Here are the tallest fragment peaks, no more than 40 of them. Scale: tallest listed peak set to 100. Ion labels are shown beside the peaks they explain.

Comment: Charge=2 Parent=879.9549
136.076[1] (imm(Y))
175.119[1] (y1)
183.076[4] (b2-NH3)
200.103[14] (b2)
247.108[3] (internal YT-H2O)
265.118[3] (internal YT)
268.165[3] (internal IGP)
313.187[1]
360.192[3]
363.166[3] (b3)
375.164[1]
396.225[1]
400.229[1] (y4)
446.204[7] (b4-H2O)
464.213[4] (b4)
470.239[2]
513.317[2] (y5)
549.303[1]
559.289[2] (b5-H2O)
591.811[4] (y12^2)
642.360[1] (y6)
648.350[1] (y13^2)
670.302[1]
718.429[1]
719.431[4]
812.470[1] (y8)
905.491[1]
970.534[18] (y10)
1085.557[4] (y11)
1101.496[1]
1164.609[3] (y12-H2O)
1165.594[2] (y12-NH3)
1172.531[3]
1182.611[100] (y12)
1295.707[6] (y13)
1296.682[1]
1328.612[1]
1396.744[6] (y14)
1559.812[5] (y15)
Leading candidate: AQYTLPDGTGLEIGPAR
Certainty: confident, 99%
PTMs: none
Calculated mass: 1757.8948 Da
Precursor mass error: +0.2 ppm
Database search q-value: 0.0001
Stretches of unproven order: A1-Q2, G8-T9, G10-L11, G14-A16

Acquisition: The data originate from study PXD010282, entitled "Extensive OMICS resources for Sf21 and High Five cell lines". Species listed for the study: Spodoptera frugiperda and Trichoplusia ni. Sample details: strain: High Five; material: cells; extract: tryptic peptides, high pH reversed-phase prefractionated; method: MaxQuant Andromeda peak list, HCD FTMS. Digestion: trypsin. Where isotope peaks gave a fragment's charge, it was converted to its singly charged m/z.